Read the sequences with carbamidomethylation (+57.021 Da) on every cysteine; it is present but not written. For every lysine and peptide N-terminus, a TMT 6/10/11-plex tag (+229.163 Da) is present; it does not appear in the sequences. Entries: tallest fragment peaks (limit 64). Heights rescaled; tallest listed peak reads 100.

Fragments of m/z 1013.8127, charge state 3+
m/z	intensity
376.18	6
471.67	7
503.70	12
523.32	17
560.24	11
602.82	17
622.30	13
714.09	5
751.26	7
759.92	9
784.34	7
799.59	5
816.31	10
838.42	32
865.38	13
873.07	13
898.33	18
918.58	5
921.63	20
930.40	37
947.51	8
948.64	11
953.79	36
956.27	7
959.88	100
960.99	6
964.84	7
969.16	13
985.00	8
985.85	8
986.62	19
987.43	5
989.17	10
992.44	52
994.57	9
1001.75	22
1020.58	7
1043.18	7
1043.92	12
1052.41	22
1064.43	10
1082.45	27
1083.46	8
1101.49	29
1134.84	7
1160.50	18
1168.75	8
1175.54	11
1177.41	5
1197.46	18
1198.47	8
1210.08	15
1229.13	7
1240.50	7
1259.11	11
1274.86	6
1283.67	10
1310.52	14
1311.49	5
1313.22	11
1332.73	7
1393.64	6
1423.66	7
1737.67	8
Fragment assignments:
523.32 → y2 +FK
622.30 → y3 +V
751.26 → y4 +E
838.42 → y5 +S
1082.45 → y7 +ED
1197.46 → y8 +D
1310.52 → y9 +L
1423.66 → y10 +L
1737.67 → y14
1240.50 → y20^2+
560.24 → b3 +SSR
503.70 → b7^2+
865.38 → b14^2+
1043.92 → b17^2+ +LDE
1101.49 → b18^2+ +D
1259.11 → b21^2+ +SEV
1332.73 → b22^2+ +F
1064.43 → y7-H2O
1313.22 → y22-H3PO4^2+
602.82 → b9-H3PO4^2+
816.31 → b14-H3PO4^2+
873.07 → b15-H3PO4^2+
930.40 → b16-H3PO4^2+
1052.41 → b18-H3PO4^2+
1160.50 → b20-H3PO4^2+
1210.08 → b21-H3PO4^2+
1283.67 → b22-H3PO4^2+
759.92 → b13-H3PO4^2+ or y11-H2O^2+
1083.46 → y7 isotope
1198.47 → y8 isotope
1311.49 → y9 isotope
Peptide call: SSRPSM(ox)DS(ph)EGGSLLLDEDSEVFK, 75%; or SSRPSM(ox)DSEGGS(ph)LLLDEDSEVFK, 20%
The site of the modification is ambiguous.
Taxon: Homo sapiens
Neutral mass: 3038.416 Da

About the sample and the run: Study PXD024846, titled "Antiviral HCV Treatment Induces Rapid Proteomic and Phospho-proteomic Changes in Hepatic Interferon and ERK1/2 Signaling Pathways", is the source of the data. Species sampled: Homo sapiens. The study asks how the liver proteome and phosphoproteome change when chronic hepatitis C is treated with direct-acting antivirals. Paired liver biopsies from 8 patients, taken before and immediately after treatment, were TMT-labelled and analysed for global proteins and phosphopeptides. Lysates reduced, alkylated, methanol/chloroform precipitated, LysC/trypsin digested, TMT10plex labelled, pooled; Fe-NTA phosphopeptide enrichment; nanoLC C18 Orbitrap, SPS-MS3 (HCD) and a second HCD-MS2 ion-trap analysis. Conditions of this sample: material: liver biopsy; clinical group: chronic hepatitis C virus infection; treatment: before and after direct-acting antiviral therapy mixed in TMT plex. What were the spectra measured on? Orbitrap Fusion. The fragment scans are low resolution (about ±0.5 m/z).